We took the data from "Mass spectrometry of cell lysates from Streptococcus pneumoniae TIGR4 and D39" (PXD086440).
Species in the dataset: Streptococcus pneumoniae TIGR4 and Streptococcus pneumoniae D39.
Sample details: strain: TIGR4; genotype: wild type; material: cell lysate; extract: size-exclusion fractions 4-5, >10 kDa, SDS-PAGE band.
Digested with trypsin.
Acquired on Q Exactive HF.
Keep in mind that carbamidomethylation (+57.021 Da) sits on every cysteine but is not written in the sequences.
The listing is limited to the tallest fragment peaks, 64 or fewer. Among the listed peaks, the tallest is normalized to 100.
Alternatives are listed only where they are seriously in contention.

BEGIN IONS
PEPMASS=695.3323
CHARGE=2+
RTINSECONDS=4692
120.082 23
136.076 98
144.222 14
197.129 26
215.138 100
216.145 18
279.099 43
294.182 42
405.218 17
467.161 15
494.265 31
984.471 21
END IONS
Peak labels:
294.182	y(2)
494.265	y(4)
984.471	y(8)
405.218	y(3)-H2O
215.138	a(2)
279.099	int. YD
120.082	imm(F)
136.076	imm(Y)
Proposed peptide: EIYDEFVAEFK (90%)
Modified residues: none
Elemental formula: C66H92N12O21
Calculated monoisotopic mass: 1388.6500 Da
Mass error: +0.0 ppm
Share of listed intensity explained: 84%
Bond coverage: 3 of 10
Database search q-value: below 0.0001
Protein: Aldehyde-alcohol dehydrogenase (adhE, A0A0H2ZM56)
Location: 268-278
Taxon: Streptococcus pneumoniae
Neutral mass: 1388.650 Da